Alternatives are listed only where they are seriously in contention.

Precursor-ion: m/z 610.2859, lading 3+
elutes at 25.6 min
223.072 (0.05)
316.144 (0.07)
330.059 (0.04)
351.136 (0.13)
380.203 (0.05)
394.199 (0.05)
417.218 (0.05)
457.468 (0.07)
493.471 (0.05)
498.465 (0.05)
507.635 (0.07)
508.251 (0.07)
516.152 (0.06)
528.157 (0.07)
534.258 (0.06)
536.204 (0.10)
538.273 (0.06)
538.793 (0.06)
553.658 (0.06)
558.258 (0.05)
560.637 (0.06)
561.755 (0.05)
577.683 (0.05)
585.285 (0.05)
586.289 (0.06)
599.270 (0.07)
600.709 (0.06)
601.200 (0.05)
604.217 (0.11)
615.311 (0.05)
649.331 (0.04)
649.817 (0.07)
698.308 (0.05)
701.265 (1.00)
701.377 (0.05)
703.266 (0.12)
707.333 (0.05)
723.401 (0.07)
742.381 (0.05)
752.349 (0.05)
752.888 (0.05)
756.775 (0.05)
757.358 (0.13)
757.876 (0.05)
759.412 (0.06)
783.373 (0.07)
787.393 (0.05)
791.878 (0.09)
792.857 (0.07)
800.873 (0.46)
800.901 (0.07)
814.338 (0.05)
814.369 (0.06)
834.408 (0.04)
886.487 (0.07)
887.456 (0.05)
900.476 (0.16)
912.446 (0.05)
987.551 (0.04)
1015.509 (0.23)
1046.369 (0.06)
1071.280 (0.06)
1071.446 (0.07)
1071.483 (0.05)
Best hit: DISTNKVEQIPY[Phospho]GER - 99%
Molecular formula: C75H122N21O30P
Monoisotopic mass: 1827.8404 Da
Mass error: -2.5 ppm
Intensity explained: 47%
Protein match: YLP motif-containing protein 1 (YLPM1, P49750)
Organism: Homo sapiens
Observed mass: 1827.836 Da
Residues whose order the peaks leave open: D1-I2, T4-N5, K6-V7, Y12-R15
Labelled peaks: y4 (604.217), y5 (701.265), y5^2 (351.136), y6 (814.338), y8 (1071.446), y10^2 (649.817), y12^2 (757.358), y13^2 (800.873), b3 (316.144), b8 (887.456), b9 (1015.509), b9^2 (508.251), y11-17^2 (698.308), y13-18^2 (791.878)

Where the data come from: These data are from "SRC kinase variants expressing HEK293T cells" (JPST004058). organism=Homo sapiens. Experimental condition: strain: HEK293T; material: cell lysate; extract: TiO2 phosphopeptide enrichment. Proteolytic enzyme: trypsin.